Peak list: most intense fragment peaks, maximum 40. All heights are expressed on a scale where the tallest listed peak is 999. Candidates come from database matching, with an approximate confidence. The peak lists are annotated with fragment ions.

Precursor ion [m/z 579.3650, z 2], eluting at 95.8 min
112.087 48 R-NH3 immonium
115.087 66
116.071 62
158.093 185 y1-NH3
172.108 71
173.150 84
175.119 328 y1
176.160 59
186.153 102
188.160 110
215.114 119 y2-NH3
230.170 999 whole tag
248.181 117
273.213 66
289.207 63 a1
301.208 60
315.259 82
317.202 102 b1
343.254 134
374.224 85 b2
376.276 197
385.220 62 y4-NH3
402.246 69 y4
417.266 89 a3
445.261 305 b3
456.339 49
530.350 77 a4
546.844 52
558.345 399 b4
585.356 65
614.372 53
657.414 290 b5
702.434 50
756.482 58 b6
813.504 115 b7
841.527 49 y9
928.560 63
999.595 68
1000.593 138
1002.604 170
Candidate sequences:
* [TMT6plex]-SGAIVVGLGR [confident, 99%]
PTMs: a TMT 6/10/11-plex tag on the N-terminus; Chemical formula: C48[13C]4H93N14[15N]O14; Theoretical neutral mass: 1156.7131 Da; Mass error: +2.0 ppm; Intensity explained: 64%; Bond coverage: 8 of 9; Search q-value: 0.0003; Precursor neutral mass: 1156.715 Da; Residues the ladder does not order: L8-G9

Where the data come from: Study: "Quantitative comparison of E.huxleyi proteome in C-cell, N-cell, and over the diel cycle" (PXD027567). The sample material stems from Emiliania huxleyi. Proteins were proteolysed with trypsin. Setup: Q Exactive HF, HCD.